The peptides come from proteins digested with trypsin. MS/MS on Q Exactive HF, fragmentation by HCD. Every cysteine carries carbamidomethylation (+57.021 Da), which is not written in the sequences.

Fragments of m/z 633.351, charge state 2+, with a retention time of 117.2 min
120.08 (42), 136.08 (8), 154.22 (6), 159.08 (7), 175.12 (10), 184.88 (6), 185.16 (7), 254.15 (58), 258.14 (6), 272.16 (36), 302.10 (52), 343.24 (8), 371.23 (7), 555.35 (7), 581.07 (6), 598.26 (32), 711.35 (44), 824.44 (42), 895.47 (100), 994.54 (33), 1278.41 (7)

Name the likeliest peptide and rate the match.
ASLVALLEYMR
Probability correct: 0.99

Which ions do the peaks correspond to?
* 136.08 = Imm-Y
* 159.08 = b2+
* 175.12 = y1+
* 254.15 = b3-H2O+
* 272.16 = b3+
* 343.24 = a4+
* 371.23 = b4+
* 555.35 = b6+
* 598.26 = y4+
* 711.35 = y5+
* 824.44 = y6+
* 895.47 = y7+
* 994.54 = y8+

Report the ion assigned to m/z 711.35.
It is y5+ at m/z 711.35: the last 5 residues (LEYMR), charge 1+.

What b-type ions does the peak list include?
b2, b3, b4 and b6.